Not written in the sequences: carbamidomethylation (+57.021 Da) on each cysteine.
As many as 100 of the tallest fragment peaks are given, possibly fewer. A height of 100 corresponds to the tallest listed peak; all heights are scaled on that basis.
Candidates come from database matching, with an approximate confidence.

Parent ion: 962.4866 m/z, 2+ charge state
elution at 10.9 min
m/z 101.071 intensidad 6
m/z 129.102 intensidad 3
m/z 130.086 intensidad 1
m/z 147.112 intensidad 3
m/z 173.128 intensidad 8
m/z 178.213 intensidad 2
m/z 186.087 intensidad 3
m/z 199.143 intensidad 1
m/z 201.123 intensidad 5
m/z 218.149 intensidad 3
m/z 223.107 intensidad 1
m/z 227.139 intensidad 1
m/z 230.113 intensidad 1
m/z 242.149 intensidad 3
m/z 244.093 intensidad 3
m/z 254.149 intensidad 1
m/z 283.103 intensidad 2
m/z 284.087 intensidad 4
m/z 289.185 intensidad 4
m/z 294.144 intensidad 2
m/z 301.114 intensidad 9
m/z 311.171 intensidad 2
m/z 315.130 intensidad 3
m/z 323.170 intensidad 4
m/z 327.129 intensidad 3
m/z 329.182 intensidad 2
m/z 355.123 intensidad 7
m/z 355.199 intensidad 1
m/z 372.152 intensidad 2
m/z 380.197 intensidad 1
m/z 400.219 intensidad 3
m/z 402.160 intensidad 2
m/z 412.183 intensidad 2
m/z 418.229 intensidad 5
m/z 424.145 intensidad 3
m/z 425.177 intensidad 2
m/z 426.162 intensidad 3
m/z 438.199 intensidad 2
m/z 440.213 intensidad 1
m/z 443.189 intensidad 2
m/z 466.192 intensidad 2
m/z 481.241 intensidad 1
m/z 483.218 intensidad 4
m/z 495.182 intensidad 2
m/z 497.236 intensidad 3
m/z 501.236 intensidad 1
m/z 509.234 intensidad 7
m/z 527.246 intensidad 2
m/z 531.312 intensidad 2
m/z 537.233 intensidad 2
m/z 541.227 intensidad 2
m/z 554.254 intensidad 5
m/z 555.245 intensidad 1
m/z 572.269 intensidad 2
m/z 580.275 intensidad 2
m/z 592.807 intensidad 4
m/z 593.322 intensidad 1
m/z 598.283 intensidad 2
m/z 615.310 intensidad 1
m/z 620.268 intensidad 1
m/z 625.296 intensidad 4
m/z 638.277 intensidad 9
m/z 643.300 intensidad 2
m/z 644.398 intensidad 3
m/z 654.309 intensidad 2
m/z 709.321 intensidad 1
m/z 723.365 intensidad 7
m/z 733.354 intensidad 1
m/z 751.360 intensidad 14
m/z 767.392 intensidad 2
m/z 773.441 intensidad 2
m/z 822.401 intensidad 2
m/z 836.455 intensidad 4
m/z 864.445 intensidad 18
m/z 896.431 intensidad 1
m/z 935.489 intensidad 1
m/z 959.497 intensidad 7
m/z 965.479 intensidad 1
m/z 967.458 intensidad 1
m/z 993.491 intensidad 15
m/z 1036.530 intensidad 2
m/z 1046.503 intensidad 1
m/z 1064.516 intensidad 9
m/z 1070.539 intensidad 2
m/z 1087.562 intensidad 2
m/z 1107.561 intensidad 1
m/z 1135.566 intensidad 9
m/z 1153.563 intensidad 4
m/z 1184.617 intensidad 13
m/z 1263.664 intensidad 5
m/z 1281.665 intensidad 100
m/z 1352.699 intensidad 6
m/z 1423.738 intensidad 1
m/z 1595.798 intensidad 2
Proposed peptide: SLQGDAAPPQGEELIEAAK (very high, 99%)
Formula: C82H134N22O31
Error: +0.1 ppm
Explained intensity: 64%
Bond coverage: 15 of 18
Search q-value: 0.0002
Precursor neutral mass: 1922.959 Da
Order not fixed by the main ion series: S1-L2, G4-D5, G11-E12
Peak annotations: 101.071 = imm(Q), 129.102 = y1-H2O, 130.086 = y1-NH3, 147.112 = y1, 173.128 = a2, 186.087 = int(QG), 201.123 = b2, 218.149 = y2, 242.149 = int(LQ), 244.093 = int(GDA), 289.185 = y3, 301.114 = int(QGD), 311.171 = b3-H2O, 315.130 = int(QGE), 323.170 = int(PPQ), 329.182 = b3, 372.152 = int(QGDA), 400.219 = y4-H2O, 412.183 = int(PQGE), 418.229 = y4, 483.218 = b5-H2O, 501.236 = b5, 509.234 = int(PPQGE), 531.312 = y5, 541.227 = int(PQGEE), 554.254 = b6-H2O, 555.245 = b6-NH3, 572.269 = b6, 592.807 = y11++, 615.310 = a7, 625.296 = b7-H2O, 638.277 = int(PPQGEE), 643.300 = b7, 644.398 = y6, 654.309 = int(PQGEEL), 773.441 = y7, 959.497 = y9, 965.479 = b10, 1070.539 = y10-NH3, 1087.562 = y10, 1184.617 = y11, 1263.664 = y12-H2O, 1281.665 = y12, 1352.699 = y13, 1423.738 = y14, 1595.798 = y16

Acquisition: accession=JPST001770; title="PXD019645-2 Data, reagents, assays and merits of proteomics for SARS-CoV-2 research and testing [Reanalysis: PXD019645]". Enzyme: trypsin. Acquisition was done on Orbitrap Fusion Lumos.